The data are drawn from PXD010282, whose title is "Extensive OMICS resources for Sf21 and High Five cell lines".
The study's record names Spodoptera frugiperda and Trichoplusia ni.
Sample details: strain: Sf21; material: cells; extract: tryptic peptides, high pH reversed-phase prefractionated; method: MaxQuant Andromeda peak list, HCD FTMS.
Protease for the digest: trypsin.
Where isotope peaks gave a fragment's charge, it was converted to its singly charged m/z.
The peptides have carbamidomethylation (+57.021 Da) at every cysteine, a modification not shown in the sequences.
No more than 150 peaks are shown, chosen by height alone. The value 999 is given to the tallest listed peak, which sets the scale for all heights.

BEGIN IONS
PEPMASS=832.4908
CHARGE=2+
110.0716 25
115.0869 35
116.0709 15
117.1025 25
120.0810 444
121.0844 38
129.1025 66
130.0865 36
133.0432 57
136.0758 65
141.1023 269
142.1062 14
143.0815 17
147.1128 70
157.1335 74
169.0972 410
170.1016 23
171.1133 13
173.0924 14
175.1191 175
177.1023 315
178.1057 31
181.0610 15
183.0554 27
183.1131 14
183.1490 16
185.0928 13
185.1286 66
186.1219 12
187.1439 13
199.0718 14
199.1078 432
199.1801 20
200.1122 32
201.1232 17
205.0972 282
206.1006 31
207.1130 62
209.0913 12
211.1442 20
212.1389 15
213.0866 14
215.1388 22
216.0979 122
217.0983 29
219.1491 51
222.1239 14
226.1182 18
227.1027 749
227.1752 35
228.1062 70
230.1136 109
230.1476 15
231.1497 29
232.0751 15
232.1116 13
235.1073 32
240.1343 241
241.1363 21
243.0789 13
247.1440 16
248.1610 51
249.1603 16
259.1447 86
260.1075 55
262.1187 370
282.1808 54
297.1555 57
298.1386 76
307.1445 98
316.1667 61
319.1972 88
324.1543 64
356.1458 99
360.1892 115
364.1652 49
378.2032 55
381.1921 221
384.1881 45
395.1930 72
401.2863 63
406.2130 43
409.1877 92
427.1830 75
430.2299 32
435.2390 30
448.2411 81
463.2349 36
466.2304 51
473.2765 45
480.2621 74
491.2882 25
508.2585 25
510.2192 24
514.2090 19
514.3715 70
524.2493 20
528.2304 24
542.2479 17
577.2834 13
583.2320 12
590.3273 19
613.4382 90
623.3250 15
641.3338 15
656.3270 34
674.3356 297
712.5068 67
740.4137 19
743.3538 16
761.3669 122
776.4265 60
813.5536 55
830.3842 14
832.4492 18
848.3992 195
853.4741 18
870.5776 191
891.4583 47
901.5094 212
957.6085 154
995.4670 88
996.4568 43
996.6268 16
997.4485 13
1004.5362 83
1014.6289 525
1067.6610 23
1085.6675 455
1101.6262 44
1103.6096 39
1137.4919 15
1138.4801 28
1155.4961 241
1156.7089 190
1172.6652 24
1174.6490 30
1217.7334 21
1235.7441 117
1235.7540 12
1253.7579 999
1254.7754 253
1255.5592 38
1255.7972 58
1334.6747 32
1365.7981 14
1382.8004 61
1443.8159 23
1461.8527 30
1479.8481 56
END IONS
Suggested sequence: LAPEPAAGSGTVVLLIR
ID confidence: almost certain, 99%
Close rivals: none
Mods: none; Elemental formula: C75H130N20O22; Calculated mass: 1662.9669 Da; Order not fixed by the main ion series: L1-A2
Annotated peaks: 157.1335 [a2], 175.1191 [y1], 185.1286 [b2], 216.0979 [internal AGS], 240.1343 [internal PAA], 241.1363 [internal PAA iso1], 282.1808 [b3], 297.1555 [internal PAAG], 298.1386 [internal APE], 324.1543 [internal PEP], 384.1881 [internal PAAGS], 395.1930 [internal APEP], 401.2863 [y3], 466.2304 [internal PEPAA], 514.3715 [y4], 613.4382 [y5], 712.5068 [y6], 813.5536 [y7], 870.5776 [y8], 957.6085 [y9], 996.6268 [y10-H2O], 1014.6289 [y10], 1067.6610 [y11-H2O], 1085.6675 [y11], 1156.7089 [y12], 1235.7441 [y13-H2O], 1253.7579 [y13], 1382.8004 [y14], 1461.8527 [y15-H2O], 1479.8481 [y15]